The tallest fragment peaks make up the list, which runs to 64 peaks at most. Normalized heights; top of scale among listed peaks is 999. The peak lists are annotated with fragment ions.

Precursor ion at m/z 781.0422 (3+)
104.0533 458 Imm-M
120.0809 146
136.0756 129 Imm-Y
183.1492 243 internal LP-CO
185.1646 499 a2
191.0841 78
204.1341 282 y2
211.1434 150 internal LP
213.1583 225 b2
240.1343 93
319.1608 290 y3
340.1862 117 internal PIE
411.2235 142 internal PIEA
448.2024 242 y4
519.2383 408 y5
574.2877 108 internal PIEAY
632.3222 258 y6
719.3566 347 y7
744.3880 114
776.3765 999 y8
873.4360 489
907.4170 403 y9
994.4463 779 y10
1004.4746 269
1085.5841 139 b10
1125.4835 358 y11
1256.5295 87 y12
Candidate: VLPIEAYGIEMMSMGSLAEDGK
Conf.: 0.99
Calculated monoisotopic mass: 2340.1051 Da; Error: -0.2 ppm; Share of listed intensity explained: 85%; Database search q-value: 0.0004; Precursor neutral mass: 2340.105 Da; Residues the ladder does not order: V1-L2, P3-E10, G21-K22

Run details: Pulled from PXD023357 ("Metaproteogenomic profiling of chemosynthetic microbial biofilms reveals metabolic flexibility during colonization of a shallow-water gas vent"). Sample conditions: organism: microbial mat metagenome (Epsilon- and Gammaproteobacteria); material: filamentous microbial biofilm; setting: shallow-water marine gas vent, about 3 m depth; extract: total protein, Laemmli buffer and urea, in-gel trypsin digest; method: label-free nanoLC-MS/MS, C18, Q Exactive HF, data-dependent acquisition. Protease for the digest: trypsin.